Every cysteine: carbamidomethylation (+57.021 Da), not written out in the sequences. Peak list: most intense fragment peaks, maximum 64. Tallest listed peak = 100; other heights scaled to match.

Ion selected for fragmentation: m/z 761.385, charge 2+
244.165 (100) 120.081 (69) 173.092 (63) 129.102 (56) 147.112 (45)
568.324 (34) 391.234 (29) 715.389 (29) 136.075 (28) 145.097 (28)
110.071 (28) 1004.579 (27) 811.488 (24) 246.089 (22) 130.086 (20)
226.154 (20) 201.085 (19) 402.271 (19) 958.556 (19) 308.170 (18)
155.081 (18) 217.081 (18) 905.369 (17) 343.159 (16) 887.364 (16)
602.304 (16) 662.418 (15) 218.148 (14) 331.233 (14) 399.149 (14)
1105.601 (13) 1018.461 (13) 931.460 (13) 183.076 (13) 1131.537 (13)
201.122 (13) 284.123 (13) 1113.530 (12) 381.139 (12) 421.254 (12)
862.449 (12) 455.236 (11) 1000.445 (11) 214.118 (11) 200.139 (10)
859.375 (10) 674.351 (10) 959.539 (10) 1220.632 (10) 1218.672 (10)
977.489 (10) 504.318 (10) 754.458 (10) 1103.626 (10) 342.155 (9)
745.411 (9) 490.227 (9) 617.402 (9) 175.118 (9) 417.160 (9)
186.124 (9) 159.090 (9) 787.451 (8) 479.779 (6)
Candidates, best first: {"EATDFFGHLLFPK": "strong"}
Modified residues: none
Molecular formula: C74H104N16O19
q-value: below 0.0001
From protein: AASS (MEDL_1587, A0A8S3PRE3)
Location: 419-431
Measured neutral mass: 1520.755 Da
Peak annotations:
244.165 (100)[y2] 120.081 (69)[immonium F] 173.092 (63)[a2] 129.102 (56)[y1-H2O] 147.112 (45)[y1]
568.324 (34)[?] 391.234 (29)[y3] 715.389 (29)[?] 136.075 (28)[?] 145.097 (28)[?]
110.071 (28)[immonium H] 1004.579 (27)[?] 811.488 (24)[y7] 246.089 (22)[?] 130.086 (20)[y1-NH3]
226.154 (20)[y2-H2O] 201.085 (19)[b2] 402.271 (19)[?] 958.556 (19)[y8] 308.170 (18)[GHL internal]
155.081 (18)[?] 217.081 (18)[TD internal] 905.369 (17)[b8] 343.159 (16)[?] 887.364 (16)[b8-H2O]
602.304 (16)[y10-NH3++] 662.418 (15)[?] 218.148 (14)[?] 331.233 (14)[?] 399.149 (14)[b4-H2O]
1105.601 (13)[y9] 1018.461 (13)[b9] 931.460 (13)[?] 183.076 (13)[b2-H2O] 1131.537 (13)[b10]
201.122 (13)[?] 284.123 (13)[b3-H2O] 1113.530 (12)[b10-H2O] 381.139 (12)[?] 421.254 (12)[GHLL internal]
862.449 (12)[?] 455.236 (11)[FGHL internal] 1000.445 (11)[b9-H2O] 214.118 (11)[?] 200.139 (10)[?]
859.375 (10)[?] 674.351 (10)[?] 959.539 (10)[?] 1220.632 (10)[y10] 1218.672 (10)[?]
977.489 (10)[?] 504.318 (10)[y4] 754.458 (10)[y6] 1103.626 (10)[?] 342.155 (9)[FGH internal]
745.411 (9)[?] 490.227 (9)[?] 617.402 (9)[y5] 175.118 (9)[?] 417.160 (9)[b4]
186.124 (9)[?] 159.090 (9)[?] 787.451 (8)[?] 479.779 (6)[y8++]
Probably mixed in: TAMNVNDIFLAIAK, 2+, precursor 760.91. Ions: y2 218.148, y3 331.233, y4 402.271, y6 662.418, y9 1004.579

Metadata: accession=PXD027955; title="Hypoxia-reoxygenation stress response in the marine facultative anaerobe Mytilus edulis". Sample origin: Mytilus edulis. Recorded for this sample: material: digestive gland mitochondria; extract: phosphoprotein enrichment; treatment: hypoxia-reoxygenation (10 min anoxia, 15 min reoxygenation). The enzyme used for digestion was trypsin. Instrument of acquisition: Q Exactive.